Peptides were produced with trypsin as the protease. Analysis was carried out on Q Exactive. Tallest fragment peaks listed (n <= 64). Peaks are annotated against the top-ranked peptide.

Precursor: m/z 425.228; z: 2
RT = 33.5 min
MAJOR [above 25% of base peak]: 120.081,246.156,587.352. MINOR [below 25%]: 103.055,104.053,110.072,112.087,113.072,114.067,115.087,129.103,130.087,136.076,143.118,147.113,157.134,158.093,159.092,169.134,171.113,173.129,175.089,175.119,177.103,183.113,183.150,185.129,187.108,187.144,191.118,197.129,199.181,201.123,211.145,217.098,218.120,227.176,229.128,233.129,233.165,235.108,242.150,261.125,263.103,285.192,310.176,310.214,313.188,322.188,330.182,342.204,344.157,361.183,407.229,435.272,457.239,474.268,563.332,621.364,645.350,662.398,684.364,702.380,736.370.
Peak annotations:
y1 +R	175.119
y2 +A	246.156
y3 +D	361.183
y4 +I	474.268
y5 +L	587.352
y6 +D	702.380
b2 +FD	263.103
y1-NH3	158.093
y2-NH3	229.128
y3-NH3	344.157
y4-NH3	457.239
y6-H2O	684.364
a2	235.108
int(LI-CO)	199.181
int(LI)	227.176
int(DLI)	342.204
imm R-NH3	112.087
imm F	120.081
Best match: FDLIDAR
Assignment confidence: very high
Elemental formula: C38H60N10O12; Calculated mass: 848.4392 Da; Share of listed intensity explained: 67%; Neutral mass: 848.441 Da; Residues the ladder does not order: none